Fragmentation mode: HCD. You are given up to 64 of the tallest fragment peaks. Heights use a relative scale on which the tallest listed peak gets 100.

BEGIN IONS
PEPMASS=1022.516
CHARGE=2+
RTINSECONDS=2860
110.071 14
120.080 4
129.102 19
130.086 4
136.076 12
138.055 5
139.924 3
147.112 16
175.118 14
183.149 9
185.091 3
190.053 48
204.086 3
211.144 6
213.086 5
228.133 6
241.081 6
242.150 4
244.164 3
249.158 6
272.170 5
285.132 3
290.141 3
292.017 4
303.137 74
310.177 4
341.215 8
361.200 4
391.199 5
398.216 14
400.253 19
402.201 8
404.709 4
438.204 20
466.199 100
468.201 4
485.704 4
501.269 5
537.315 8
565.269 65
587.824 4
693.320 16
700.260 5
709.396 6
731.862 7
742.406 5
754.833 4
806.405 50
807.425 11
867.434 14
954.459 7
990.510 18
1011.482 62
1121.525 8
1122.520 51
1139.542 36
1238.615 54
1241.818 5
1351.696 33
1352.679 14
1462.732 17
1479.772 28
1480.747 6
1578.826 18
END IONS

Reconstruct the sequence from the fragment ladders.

For the precursor at m/z 1022.516 in charge state 2+, the neutral mass is 2043.017 Da.

y-ion ladder, read starting at the C-terminus, from H2O plus a proton (19.018):
y1 147.112: +128.094 = K
y 400.253: +253.141 = a gap that fits P + R (order open)
y 537.315: +137.062 = H
y 867.434: +330.119 = a stretch of undetermined residues
y 954.459: +87.025 = S
y 1011.482: +57.023 = G
y 1139.542: +128.060 = Q
y 1238.615: +99.073 = V
y 1351.696: +113.081 = L/I
y 1479.772: +128.076 = Q
y 1578.826: +99.054 = V
Step from the last y ion to MH+: 465.20 = a stretch of undetermined residues

Reading from the N-terminal end, the b series starts at a proton (1.007):
b1 190.053: +189.046 = M(+15.99) with the terminal +42.01
b2 303.137: +113.084 = L/I
b3 466.199: +163.062 = Y
b4 565.269: +99.070 = V
b5 693.320: +128.051 = Q
b6 806.405: +113.085 = L/I

Putting the steps together: [Acetyl]-M[Oxidation]LYVQLVQGS[330.119]H[253.141]K. This is not a full sequence. Each L may be isoleucine.

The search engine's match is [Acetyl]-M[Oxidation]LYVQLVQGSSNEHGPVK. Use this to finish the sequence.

Gap 330.119 -> SNE (330.118)
Gap 253.141 -> GPV (253.143)
Total: 2043.010 Da calculated, 2043.017 Da from the precursor.

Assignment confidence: 99%
Fragment ions: 110.071: H immonium; 129.102: y1-H2O; 130.086: y1-NH3; 136.076: Y immonium; 147.112: y1; 190.053: b1; 228.133: internal-VQ; 242.150: internal-QL; 285.132: b2-H2O; 303.137: b2; 341.215: internal-VQL; 391.199: internal-YVQ; 400.253: y4; 402.201: b3-CH4SO; 438.204: a3; 466.199: b3; 501.269: b4-CH4SO; 537.315: y5; 565.269: b4; 693.320: b5; 731.862: y14-NH3^2+; 806.405: b6; 867.434: y8; 954.459: y9; 990.510: p-CH4SO^2+; 1011.482: y10; 1121.525: y11-H2O; 1122.520: y11-NH3; 1139.542: y11; 1238.615: y12; 1351.696: y13; 1462.732: y14-NH3; 1479.772: y14; 1578.826: y15